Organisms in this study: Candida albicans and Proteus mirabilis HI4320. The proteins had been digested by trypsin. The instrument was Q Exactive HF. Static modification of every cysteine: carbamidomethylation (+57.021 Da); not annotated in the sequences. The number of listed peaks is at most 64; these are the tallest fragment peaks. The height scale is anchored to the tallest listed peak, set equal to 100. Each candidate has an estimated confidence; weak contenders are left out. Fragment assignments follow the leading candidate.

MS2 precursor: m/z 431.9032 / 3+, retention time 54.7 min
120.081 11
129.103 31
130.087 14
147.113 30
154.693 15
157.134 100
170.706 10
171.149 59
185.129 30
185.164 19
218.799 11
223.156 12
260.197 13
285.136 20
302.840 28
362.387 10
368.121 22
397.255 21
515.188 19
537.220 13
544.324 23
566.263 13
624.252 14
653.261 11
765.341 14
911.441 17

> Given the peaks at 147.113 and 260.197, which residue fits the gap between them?
Subtraction gives 113.084, which matches the residue mass of leucine or isoleucine (L/I) (113.084).

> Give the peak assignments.
147.11 y1, 260.20 y2, 397.26 y3, 544.32 y4, 911.44 y7, 185.13 b2, 129.10 y1-H2O, 130.09 y1-NH3, 157.13 a2, 285.14 int HF, 368.12 int DDH, 515.19 int DDHF, 537.22 int DHFH, 120.08 immonium F

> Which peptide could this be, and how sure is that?
ALVVDDHFHLK, very high

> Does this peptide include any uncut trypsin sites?
None.

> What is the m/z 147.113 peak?
It is y1 at m/z 147.113: the last residue (K), charge 1+.